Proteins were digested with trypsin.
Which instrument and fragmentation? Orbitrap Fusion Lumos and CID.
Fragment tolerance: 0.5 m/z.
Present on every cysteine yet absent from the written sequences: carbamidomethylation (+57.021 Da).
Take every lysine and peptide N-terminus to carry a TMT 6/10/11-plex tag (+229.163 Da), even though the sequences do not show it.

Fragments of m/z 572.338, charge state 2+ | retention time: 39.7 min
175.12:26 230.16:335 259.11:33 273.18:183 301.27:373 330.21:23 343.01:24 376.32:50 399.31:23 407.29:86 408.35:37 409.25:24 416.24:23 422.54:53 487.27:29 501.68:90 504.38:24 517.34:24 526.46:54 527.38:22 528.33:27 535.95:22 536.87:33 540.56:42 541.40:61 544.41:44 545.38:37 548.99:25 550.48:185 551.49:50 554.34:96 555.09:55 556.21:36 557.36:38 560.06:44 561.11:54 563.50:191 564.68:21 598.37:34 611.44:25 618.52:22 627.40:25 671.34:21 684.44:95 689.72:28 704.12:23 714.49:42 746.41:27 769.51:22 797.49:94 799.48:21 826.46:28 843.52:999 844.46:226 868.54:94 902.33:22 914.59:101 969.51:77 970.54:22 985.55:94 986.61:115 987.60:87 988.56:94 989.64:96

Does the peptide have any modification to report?
No modifications to list.

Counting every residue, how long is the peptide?
10 residues in total.

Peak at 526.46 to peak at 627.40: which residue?
For a gap of 100.94, the match is threonine (T), with residue mass 101.05.

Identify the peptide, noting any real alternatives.
APGATGLATR (0.99)

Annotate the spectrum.
y9 (843.52), b1 (301.27), y9 isotope (844.46), parent-H2O^2 (563.50), a1 (273.18), b6 (684.44), b7 (797.49), b8 (868.54), b9 (969.51), b4 (526.46), y9-NH3 (826.46), y8 (746.41), y1 (175.12), b5 (627.40), y5 (517.34), y3-NH3 (330.21), y6 (618.52), a7 (769.51), b9 isotope (970.54), b4 isotope (527.38), y7-H2O (671.34)

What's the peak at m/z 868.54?
For m/z 868.54, the assignment is b8: the first 8 residues (APGATGLA), charge 1+.

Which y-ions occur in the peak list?
y1, y5, y6, y8 and y9.

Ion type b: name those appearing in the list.
b1, b4, b5, b6, b7, b8 and b9.